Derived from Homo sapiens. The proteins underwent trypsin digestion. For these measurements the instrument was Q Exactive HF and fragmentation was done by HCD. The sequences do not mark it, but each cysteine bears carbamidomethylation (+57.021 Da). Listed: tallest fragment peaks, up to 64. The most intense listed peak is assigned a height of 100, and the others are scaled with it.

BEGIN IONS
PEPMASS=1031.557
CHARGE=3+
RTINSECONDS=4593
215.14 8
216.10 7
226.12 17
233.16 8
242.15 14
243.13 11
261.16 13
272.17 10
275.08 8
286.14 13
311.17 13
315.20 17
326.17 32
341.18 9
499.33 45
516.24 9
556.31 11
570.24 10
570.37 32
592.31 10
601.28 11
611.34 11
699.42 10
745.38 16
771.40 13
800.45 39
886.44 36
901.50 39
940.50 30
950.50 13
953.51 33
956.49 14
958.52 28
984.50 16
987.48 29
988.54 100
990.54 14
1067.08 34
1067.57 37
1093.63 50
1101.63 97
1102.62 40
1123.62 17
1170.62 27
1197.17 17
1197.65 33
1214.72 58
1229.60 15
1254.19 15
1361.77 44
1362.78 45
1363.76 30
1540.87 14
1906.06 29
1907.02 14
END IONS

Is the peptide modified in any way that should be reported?
No, none.

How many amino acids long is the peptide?
Length: 28 residues.

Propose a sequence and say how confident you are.
ALGANCIFLNITNSELFILSTTEAPVKR [confident]

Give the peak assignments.
215.14 is internal IT; 216.10 is internal TN; 233.16 is internal IF-CO; 242.15 is b3; 243.13 is internal EL; 261.16 is internal IF; 275.08 is internal NC; 499.33 is y4; 570.24 is b6-NH3; 570.37 is y5; 699.42 is y6; 800.45 is y7; 901.50 is y8; 953.51 is y17++; 988.54 is y9; 1067.08 is y19++; 1101.63 is y10; 1123.62 is y20++; 1170.62 is b11-NH3; 1197.17 is y21++; 1214.72 is y11; 1361.77 is y12; 1362.78 is y12 isotope; 1906.06 is y17

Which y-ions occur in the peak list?
y4, y5, y6, y7, y8, y9, y10, y11, y12, y17, y19, y20 and y21.

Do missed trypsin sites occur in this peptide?
1, C-terminal to K27.

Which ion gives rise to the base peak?
m/z 988.54 = y9; the last 9 residues (STTEAPVKR), charge 1+.

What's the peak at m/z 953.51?
The peak at m/z 953.51 is y17++: the last 17 residues (TNSELFILSTTEAPVKR), charge 2+.